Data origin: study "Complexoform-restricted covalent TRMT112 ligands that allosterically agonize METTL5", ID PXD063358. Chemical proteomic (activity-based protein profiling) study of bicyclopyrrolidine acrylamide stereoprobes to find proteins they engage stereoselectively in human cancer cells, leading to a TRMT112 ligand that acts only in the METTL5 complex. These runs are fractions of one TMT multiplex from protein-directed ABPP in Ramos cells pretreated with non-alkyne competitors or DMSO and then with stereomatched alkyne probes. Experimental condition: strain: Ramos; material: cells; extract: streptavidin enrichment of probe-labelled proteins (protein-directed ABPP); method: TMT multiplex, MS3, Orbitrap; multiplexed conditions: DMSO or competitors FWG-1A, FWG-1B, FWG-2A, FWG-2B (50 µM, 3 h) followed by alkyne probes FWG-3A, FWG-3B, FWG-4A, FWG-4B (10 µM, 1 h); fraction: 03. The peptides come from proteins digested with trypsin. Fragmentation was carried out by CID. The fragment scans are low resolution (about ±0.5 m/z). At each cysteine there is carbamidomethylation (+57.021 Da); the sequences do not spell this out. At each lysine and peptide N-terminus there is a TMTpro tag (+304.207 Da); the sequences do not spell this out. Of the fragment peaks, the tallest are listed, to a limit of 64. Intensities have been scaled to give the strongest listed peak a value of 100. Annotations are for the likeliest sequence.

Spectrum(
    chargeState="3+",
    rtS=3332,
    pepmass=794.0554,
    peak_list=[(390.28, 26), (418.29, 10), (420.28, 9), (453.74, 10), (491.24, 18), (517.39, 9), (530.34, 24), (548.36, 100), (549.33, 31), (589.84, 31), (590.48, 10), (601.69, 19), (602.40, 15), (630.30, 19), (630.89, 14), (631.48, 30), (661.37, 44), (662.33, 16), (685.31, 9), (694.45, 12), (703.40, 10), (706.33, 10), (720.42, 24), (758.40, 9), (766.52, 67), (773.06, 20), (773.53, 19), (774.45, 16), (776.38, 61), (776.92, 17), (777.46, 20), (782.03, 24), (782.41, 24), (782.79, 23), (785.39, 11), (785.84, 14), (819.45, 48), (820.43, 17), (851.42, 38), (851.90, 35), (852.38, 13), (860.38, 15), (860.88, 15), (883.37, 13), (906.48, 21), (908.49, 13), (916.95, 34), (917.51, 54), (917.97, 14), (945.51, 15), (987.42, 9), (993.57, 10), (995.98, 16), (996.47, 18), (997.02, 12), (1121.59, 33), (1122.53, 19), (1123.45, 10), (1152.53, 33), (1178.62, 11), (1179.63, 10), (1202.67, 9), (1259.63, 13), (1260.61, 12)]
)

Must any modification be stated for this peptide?
No, there is none to report.

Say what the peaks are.
390.28 [y3 +QSR], 491.24 [y4 +T], 548.36 [y5 +G], 661.37 [y6 +L], 774.45 [y7 +L], 1202.67 [y11], 1259.63 [y12 +G], 630.30 [y12++], 694.45 [y13++ +Q], 420.28 [b1 +D], 720.42 [b5], 819.45 [b6 +V], 906.48 [b7 +S], 993.57 [b8 +S], 1121.59 [b9 +Q], 1178.62 [b10 +G], 589.84 [b10++], 860.38 [b15++], 916.95 [b16++ +L], 945.51 [b17++ +G], 995.98 [b18++ +T], 530.34 [y5-H2O], 851.42 [b15-H2O++], 549.33 [y5 iso1], 662.33 [y6 iso1], 820.43 [b6 iso1], 1122.53 [b9 iso1], 1179.63 [b10 iso1], 1260.61 [y12 iso1]

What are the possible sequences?
DGGGEVSSQGPEDSLLGTQSR - firm

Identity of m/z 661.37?
m/z 661.37 corresponds to y6, i.e. the last 6 residues (LGTQSR), charge 1+.

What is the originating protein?
GEM-interacting protein (GMIP, Q9P107), residues 842 to 862.

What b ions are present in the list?
b1, b5, b6, b7, b8, b9, b10, b15, b16, b17 and b18.

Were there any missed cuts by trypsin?
No, none.